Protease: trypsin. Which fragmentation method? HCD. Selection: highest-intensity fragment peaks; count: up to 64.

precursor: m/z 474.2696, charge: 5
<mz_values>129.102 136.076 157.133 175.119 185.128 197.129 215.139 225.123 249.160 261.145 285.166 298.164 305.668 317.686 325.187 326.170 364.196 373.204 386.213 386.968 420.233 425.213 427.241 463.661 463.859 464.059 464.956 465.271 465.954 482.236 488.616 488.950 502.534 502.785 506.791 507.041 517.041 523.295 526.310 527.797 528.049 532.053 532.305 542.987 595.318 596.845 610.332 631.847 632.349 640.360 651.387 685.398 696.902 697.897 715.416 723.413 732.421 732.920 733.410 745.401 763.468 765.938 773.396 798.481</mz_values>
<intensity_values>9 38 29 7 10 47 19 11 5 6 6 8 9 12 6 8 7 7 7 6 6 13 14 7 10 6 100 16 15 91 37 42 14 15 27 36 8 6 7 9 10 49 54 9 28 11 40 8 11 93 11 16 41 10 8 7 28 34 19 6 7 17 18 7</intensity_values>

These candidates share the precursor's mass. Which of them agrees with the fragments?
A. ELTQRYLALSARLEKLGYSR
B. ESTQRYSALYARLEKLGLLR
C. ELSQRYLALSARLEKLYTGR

A
Count the b and y ions that match: 13 for A, 1 for B and 1 for C.

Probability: 99%
Ion assignments: 175.119 y_1+; 425.213 y_3+; 482.236 y_4+; 595.318 y_5+; 298.164 y_5++; 723.413 y_6+; 596.845 y_10++; 640.360 y_11++; 427.241 y_11+++; 696.902 y_12++; 732.421 y_13++; 488.616 y_13+++; 526.310 y_14+++; 631.847 y_11-NH3++; 225.123 b_2-H2O+; 326.170 b_3-H2O+; 610.332 b_5-H2O+; 305.668 b_5-H2O++; 773.396 b_6-H2O+; 215.139 a_2+; 157.133 LA-CO internal; 185.128 LA internal; 285.166 QR internal; 386.213 TQR internal; 136.076 immonium Y; 488.950 y_13+++ iso1; 632.349 y_11-NH3++ iso1; 732.920 y_13++ iso1